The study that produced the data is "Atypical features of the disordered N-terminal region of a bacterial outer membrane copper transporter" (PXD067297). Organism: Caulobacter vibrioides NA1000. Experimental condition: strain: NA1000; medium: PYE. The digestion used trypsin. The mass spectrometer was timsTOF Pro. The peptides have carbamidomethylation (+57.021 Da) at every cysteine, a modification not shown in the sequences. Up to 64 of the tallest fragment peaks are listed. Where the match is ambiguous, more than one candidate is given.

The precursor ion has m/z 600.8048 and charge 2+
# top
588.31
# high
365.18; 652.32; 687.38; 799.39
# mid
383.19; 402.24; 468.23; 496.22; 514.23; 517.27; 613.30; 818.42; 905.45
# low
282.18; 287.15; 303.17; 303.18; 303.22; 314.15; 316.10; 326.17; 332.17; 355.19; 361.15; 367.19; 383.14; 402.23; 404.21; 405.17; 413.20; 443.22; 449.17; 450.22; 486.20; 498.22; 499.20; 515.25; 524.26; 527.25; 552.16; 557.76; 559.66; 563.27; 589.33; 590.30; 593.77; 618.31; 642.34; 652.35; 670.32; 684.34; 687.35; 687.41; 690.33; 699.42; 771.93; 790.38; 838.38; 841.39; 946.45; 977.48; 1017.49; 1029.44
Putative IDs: {"[Gln->pyro-Glu]-QALSMVADVAGR": "secure"}
Elemental formula: C50H85N15O17S
Calculated monoisotopic mass: 1199.5969 Da
Mass error: -1.5 ppm
Cleavages seen: 7 of 11
Protein's organism: Caulobacter vibrioides
Neutral mass: 1199.595 Da
Order not fixed by the main ion series: Q1-L3, A10-R12
Assigned peaks: 303.18 -> y3; 365.18 -> b4-H2O; 383.19 -> b4; 402.24 -> y4; 496.22 -> b5-H2O; 514.23 -> b5; 517.27 -> y5; 588.31 -> y6; 613.30 -> b6; 684.34 -> b7; 687.38 -> y7; 818.42 -> y8; 905.45 -> y9